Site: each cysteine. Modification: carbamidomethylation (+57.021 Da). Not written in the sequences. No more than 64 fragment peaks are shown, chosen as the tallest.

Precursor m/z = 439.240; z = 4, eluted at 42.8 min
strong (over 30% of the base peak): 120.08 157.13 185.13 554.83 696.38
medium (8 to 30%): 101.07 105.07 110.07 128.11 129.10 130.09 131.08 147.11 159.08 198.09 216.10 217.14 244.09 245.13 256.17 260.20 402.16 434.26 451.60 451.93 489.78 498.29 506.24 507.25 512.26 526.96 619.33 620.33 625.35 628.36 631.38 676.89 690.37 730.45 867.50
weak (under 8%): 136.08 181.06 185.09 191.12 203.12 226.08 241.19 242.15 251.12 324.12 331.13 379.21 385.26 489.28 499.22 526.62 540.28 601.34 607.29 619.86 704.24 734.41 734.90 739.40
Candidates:
1. ASQDPFLQHVNKELK (prob. 99%)
PTMs: none
Formula: C78H124N22O24
Calculated mass: 1752.9159 Da
Source protein: U3 small nucleolar RNA-associated protein 25 homolog (UTP25, Q68CQ4)
Position in protein: 185-199
Measured neutral mass: 1752.931 Da
Peak annotations: immonium Q = 101.07, immonium H = 110.07, immonium F = 120.08, y1-H2O = 129.10, y1-NH3 = 130.09, a2 = 131.08, y1 = 147.11, b2 = 159.08, internal SQ-H2O = 198.09, internal SQ = 216.10, internal PF-CO = 217.14, internal LQ = 242.15, internal QD = 244.09, internal PF = 245.13, y2 = 260.20, internal SQD = 331.13, internal LQH = 379.21, b4 = 402.16, y7 2+ = 434.26, y11 3+ = 451.60, y11 3+ 13C = 451.93, y8-H2O 2+ = 489.28, y8-NH3 2+ = 489.78, y8 2+ = 498.29, b5 = 499.22, y9 2+ = 554.83, y10 2+ = 628.36, y5 = 631.38, y11 2+ = 676.89, y6 = 730.45, y12 2+ = 734.41, y7 = 867.50

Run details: The material is from Homo sapiens. Sample conditions: extract: whole proteome; method: triplex SILAC (light/medium/heavy), basic reversed-phase fractionation, Q Exactive; silac mix: light lenalidomide 1 uM, medium lenalidomide 10 uM, heavy DMSO; fraction: 02. The proteins were cleaved with trypsin. The technique used to fragment the peptides was HCD.